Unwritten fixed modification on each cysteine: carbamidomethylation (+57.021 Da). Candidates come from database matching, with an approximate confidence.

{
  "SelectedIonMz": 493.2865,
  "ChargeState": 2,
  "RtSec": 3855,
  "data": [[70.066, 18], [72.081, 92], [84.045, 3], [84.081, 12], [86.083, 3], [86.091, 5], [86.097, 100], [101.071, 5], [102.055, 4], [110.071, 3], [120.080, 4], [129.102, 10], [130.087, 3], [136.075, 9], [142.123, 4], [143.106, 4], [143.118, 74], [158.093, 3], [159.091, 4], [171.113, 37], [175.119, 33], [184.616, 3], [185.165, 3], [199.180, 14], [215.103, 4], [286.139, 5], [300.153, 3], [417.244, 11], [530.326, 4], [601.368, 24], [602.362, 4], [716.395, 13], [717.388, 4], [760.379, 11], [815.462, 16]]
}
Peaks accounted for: 175.12: y1, 417.24: y3, 530.33: y4, 601.37: y5, 716.40: y6, 815.46: y7, 171.11: b2, 158.09: y1-NH3, 143.12: a2, 215.10: internal-VD, 286.14: internal-VDA, 300.15: internal-DAL, 72.08: immonium V, 84.05: immonium E-H2O, 86.10: immonium L/I, 102.06: immonium E
Best match: AVVDALLER, 0.99
Molecular formula: C43H76N12O14 | Precursor mass error: -2.0 ppm | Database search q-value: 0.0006 | Residues whose order the peaks leave open: A1-V2, L7-E8

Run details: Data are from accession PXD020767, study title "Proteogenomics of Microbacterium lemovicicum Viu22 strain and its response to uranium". The sample originates from Microbacterium sp. LEw-1055. Recorded for this sample: strain: Viu22. The proteins were cleaved with trypsin. Run on Q Exactive HF.